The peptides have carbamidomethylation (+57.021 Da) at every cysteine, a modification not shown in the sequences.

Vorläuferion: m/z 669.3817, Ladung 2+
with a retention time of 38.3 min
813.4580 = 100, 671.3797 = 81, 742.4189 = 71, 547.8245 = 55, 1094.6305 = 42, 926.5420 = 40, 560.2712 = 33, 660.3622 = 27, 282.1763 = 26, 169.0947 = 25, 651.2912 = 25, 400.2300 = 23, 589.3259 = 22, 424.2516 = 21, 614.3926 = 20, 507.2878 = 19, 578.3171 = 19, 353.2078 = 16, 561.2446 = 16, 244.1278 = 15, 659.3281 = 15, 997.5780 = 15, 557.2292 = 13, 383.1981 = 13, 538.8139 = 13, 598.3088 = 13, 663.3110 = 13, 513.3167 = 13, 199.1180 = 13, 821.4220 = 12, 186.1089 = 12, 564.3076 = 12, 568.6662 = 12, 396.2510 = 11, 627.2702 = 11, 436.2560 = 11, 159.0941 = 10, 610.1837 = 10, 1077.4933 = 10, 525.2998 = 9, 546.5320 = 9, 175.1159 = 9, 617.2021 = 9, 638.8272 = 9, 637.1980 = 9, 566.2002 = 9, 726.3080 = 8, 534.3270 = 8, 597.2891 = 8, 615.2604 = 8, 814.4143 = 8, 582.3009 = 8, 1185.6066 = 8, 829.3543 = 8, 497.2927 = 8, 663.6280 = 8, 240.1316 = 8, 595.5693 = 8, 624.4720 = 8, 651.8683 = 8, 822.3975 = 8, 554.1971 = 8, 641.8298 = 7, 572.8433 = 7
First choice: AATPALAAGTLPAGR
Conf.: confident
Calculated mass: 1336.7463 Da; Share of listed intensity explained: 50%; Bond coverage: 9 of 14; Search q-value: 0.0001; Protein: Oxidoreductase, 2OG-Fe(II) oxygenase family protein (TGME49_290920, S8G8I7); Protein positions: 331-345; Organism: Toxoplasma gondii
Fragment matches: y1 at 175.1159, b3 at 244.1278, y4-NH3 at 383.1981, y4 at 400.2300, internal-PALAA at 424.2516, b6-H2O at 507.2878, y5 at 513.3167, b6 at 525.2998, y12-H2O++ at 538.8139, y12++ at 547.8245, parent-H2O++ at 660.3622, y7 at 671.3797, y8 at 742.4189, y9 at 813.4580, y10 at 926.5420, y11 at 997.5780, y12 at 1094.6305

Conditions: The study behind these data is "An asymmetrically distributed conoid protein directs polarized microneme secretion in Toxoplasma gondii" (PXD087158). Species of origin: Toxoplasma gondii ME49. The sample: extract: streptavidin enrichment of biotinylated proteins, in-gel tryptic digest. Enzyme: trypsin.